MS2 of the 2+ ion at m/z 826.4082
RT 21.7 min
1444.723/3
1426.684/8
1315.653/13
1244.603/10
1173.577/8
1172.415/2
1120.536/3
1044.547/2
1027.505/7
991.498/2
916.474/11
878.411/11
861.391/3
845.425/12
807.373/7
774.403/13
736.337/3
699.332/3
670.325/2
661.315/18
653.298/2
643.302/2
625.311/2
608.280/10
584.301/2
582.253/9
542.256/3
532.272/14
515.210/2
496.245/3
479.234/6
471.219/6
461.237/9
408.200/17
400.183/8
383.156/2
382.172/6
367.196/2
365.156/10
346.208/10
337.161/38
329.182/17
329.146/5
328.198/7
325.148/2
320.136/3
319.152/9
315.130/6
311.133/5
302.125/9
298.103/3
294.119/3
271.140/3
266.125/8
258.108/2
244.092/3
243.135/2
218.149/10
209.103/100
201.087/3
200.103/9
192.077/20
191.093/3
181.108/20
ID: AHQAAEQAALEADQAK
Match confidence: 0.99
Mods: none
Theoretical neutral mass: 1650.7962 Da
Mass error: +3.4 ppm
Explained intensity: 83%
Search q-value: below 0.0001
From protein: EF-hand domain-containing protein (LMXM_09_0100, E9AML1)
Observed mass: 1650.802 Da
Ion assignments: a2 (181.11), b2-H2O (191.09), internal-QA (200.10), internal-AE (201.09), b2 (209.10), y2 (218.15), internal-LE (243.14), internal-DQ (244.09), internal-EQ (258.11), internal-HQ (266.13), internal-QAA (271.14), internal-AEQ-H2O (311.13), internal-ADQ (315.13), b3-H2O (319.15), b3-NH3 (320.14), y3-H2O (328.20), internal-AEQ (329.15), y3-NH3 (329.18), b3 (337.16), y3 (346.21), internal-QAAE (400.18), b4 (408.20), y4 (461.24), b5 (479.23), b10(2+) (496.25), y5 (532.27), b6 (608.28), y6-H2O (643.30), y6 (661.32), b7 (736.34), y7 (774.40), b8 (807.37), y8 (845.43), b9-NH3 (861.39), b9 (878.41), y9 (916.47), b10 (991.50), y10-NH3 (1027.51), y10 (1044.55), b11 (1120.54), y11 (1173.58), y12 (1244.60), y13 (1315.65), y14-NH3 (1426.68)

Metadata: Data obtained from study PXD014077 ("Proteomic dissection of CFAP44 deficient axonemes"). The sample under study is from Leishmania mexicana MHOM/GT/2001/U1103. Experimental condition: strain: MHOM/GT/2001/U1103 Cas9 T7; material: flagellar skeletons (axonemes) of promastigotes; genotype: parental (Cas9 T7); extract: detergent- and salt-insoluble flagellar skeleton fraction. Peptides were generated by digestion with trypsin. Instrument: Q Exactive (fragmentation by HCD).